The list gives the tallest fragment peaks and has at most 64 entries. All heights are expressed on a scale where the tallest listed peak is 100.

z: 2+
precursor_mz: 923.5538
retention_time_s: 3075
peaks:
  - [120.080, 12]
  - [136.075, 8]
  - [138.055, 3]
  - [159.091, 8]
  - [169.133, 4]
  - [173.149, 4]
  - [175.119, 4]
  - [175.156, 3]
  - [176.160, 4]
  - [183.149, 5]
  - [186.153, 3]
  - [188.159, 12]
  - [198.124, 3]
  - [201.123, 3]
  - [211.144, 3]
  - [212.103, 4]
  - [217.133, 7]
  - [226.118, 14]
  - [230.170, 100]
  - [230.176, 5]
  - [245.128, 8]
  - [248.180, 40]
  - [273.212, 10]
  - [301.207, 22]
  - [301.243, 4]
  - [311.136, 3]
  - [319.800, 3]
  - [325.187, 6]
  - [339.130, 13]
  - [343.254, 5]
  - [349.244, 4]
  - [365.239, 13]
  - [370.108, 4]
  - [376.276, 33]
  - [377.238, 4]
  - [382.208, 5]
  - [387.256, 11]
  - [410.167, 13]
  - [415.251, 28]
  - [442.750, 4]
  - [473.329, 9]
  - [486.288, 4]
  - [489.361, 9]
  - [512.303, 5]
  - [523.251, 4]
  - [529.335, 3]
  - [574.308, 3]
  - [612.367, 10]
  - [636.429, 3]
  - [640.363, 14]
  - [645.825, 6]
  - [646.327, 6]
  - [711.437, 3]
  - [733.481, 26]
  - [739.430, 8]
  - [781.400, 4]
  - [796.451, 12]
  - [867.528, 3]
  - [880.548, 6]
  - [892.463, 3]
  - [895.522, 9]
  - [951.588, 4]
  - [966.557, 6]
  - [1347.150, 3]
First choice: [TMT6plex]-ANPQVGVAFPFIK[TMT6plex] (confidence 99%)
PTMs: a TMT 6/10/11-plex tag on the N-terminus and a TMT 6/10/11-plex tag on K13; Calculated mass: 1845.0918 Da; Intensity explained: 57%; Protein: X-ray repair cross complementing 5 (Xrcc5, A0ABK0LB79); Organism: Rattus norvegicus; Order not shown by the fragments: none
Fragment ions:
| m/z | ion |
|---|---|
| 120.080 | imm F |
| 230.170 | intact tag |
| 273.212 | a1+ |
| 301.207 | b1+ |
| 325.187 | internal-PQV |
| 376.276 | y1+ |
| 382.208 | internal-PQVG |
| 387.256 | a2+ |
| 415.251 | b2+ |
| 489.361 | y2+ |
| 512.303 | b3+ |
| 612.367 | a4+ |
| 636.429 | y3+ |
| 640.363 | b4+ |
| 711.437 | a5+ |
| 733.481 | y4+ |
| 739.430 | b5+ |
| 796.451 | b6+ |
| 867.528 | a7+ |
| 880.548 | y5+ |
| 895.522 | b7+ |
| 951.588 | y6+ |
| 966.557 | b8+ |

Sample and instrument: organism=Rattus norvegicus. Conditions of this sample: material: whole brain. The digesting enzyme was trypsin. Fragment spectra were generated by HCD and measured on Orbitrap Fusion.